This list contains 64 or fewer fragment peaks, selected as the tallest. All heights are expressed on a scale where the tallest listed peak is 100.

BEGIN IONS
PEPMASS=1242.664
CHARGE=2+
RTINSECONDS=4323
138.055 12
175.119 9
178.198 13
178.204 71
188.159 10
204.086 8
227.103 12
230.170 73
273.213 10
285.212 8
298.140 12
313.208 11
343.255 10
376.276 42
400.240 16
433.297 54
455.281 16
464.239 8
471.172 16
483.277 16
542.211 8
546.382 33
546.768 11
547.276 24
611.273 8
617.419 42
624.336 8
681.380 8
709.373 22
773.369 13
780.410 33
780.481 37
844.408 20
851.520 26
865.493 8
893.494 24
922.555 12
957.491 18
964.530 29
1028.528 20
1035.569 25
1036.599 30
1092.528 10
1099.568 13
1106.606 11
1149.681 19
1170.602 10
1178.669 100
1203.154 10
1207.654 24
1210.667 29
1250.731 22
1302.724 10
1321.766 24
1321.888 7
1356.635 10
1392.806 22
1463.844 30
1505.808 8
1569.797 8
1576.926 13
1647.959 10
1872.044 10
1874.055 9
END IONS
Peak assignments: 230.170 -> tag ion | 298.140 -> internal PEA | 376.276 -> y1 | 400.240 -> b2-CH4SO | 433.297 -> y2 | 464.239 -> b2 | 546.382 -> y3 | 547.276 -> b3-CH4SO | 611.273 -> b3 | 617.419 -> y4 | 773.369 -> b5-CH4SO | 780.481 -> y5 | 844.408 -> b6-CH4SO | 851.520 -> y6 | 922.555 -> y7 | 957.491 -> b7-CH4SO | 1028.528 -> b8-CH4SO | 1036.599 -> y8 | 1092.528 -> b8 | 1099.568 -> b9-CH4SO | 1149.681 -> y9 | 1170.602 -> b10-CH4SO | 1210.667 -> p-CH4SO^2+ | 1250.731 -> y10 | 1321.766 -> y11 | 1392.806 -> y12 | 1463.844 -> y13 | 1576.926 -> y14 | 1647.959 -> y15 | 1874.055 -> y17
Sequence: (tmt)-M(ox)SM(ox)PEALAAATINAAYALGK(tmt) 99%
Molecular formula: C103[13C]8H184N24[15N]2O33S2
Explained intensity: 54%
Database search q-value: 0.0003
Source protein: Probable imidazolonepropionase (Amdhd1, Q9DBA8)
Location: 357-376
Measured neutral mass: 2483.313 Da

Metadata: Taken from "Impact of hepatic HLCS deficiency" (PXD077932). The sample analysed here came from Mus musculus. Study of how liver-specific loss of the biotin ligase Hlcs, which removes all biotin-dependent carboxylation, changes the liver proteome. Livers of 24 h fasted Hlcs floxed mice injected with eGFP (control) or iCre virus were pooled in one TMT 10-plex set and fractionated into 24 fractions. Recorded for this sample: run type: fraction series; material: liver; genotype: Hlcs floxed; time: 24 h fasted; tmt mix: eGFP-injected control and iCre-injected Hlcs liver knockout; fraction: 10. Enzyme used for proteolysis: trypsin. Recorded with HCD fragmentation (instrument: Orbitrap Fusion Lumos).